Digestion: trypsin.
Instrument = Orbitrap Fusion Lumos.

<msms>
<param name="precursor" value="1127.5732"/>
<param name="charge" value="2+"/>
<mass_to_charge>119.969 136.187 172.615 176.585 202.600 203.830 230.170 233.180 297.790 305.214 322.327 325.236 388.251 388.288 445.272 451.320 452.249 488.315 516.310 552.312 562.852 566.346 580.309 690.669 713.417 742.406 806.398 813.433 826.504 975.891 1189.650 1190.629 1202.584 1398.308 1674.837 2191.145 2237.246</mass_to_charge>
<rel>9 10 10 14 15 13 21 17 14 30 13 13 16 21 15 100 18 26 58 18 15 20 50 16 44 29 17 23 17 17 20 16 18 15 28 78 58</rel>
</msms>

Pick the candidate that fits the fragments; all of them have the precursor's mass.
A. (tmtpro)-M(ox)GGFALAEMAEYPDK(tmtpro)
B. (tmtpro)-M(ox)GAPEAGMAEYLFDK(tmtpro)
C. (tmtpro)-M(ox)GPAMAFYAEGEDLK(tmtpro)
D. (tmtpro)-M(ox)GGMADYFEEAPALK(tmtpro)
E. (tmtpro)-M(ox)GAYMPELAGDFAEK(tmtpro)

Selected: B, (tmtpro)-M(ox)GAPEAGMAEYLFDK(tmtpro).

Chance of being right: 0.99
Peak assignments: 305.214 = intact tag | 445.272 = b2-CH4SO | 451.320 = y1 | 452.249 = b1 | 516.310 = b3-CH4SO | 552.312 = a3 | 566.346 = y2 | 580.309 = b3 | 713.417 = y3 | 742.406 = b5-CH4SO | 806.398 = b5 | 826.504 = y4 | 1189.650 = y7 | 1674.837 = y12